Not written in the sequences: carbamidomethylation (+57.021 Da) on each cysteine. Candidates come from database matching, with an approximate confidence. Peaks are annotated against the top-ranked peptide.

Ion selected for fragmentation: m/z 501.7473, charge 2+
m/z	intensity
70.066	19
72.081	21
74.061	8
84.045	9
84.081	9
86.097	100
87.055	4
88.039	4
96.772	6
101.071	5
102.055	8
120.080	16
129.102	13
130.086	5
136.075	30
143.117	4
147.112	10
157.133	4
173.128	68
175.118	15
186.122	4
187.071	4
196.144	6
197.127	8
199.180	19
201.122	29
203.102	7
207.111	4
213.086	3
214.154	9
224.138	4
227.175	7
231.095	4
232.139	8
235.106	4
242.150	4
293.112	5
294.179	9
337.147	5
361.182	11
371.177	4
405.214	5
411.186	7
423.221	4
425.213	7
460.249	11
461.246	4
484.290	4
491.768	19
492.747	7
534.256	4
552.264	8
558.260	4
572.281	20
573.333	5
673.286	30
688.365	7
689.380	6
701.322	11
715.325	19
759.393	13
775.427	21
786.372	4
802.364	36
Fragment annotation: {"74.061": "immonium T", "84.045": "immonium E-18", "86.097": "immonium L/I", "102.055": "immonium E", "120.080": "immonium F", "136.075": "immonium Y", "173.128": "a2", "175.118": "y1", "201.122": "b2", "203.102": "TE-28 internal", "207.111": "FS-28 internal", "213.086": "TE-18 internal", "231.095": "TE internal", "235.106": "FS internal", "425.213": "y3", "572.281": "y4", "701.322": "y5", "802.364": "y6"}
Proposed peptide: SLTEFSYR
Confidence: very high
Mods: none
Elemental formula: C45H67N11O15
Monoisotopic mass: 1001.4818 Da
Explained intensity: 49%
Precursor neutral mass: 1001.480 Da
Likely co-fragmented peptide: TREGNDLYEEFK, charge 3, m/z 500.90; its peaks: y1 147.112, y2 294.179, y3 423.221, y4 552.264, b5 558.260, b6 673.286, y5 715.325, b7 786.372

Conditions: Enzymatic digestion was performed using trypsin. For these measurements the instrument was Q Exactive and fragmentation was done by HCD.